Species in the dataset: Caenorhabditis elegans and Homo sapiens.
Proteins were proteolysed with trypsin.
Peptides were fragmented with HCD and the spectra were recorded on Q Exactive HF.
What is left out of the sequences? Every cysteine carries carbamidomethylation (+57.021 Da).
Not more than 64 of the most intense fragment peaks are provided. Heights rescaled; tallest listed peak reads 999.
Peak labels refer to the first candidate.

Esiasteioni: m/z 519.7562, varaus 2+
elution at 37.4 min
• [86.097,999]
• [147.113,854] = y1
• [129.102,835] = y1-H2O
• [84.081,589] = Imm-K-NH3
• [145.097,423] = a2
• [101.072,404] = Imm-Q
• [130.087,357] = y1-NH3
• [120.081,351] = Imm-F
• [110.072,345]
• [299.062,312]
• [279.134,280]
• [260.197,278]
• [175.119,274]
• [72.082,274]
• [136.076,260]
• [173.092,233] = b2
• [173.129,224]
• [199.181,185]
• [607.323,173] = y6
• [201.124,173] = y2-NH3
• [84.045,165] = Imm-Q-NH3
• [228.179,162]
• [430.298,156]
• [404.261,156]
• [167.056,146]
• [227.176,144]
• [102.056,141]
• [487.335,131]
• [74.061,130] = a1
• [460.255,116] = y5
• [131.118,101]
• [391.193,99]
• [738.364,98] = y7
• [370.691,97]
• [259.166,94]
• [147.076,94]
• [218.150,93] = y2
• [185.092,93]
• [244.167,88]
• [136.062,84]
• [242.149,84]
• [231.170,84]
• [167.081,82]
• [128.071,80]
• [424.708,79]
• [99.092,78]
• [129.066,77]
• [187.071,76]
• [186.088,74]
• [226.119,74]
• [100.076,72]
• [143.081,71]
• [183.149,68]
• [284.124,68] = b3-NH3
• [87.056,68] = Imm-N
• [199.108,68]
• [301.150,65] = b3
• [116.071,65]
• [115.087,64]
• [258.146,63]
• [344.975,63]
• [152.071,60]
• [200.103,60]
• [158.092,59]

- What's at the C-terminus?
  K = lysine.

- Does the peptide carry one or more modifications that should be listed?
  The answer is no.

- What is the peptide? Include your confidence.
  TAQMFGNAAK (0.99)

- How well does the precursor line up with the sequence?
  The theoretical m/z is 519.7555, which gives an error of +1.4 ppm.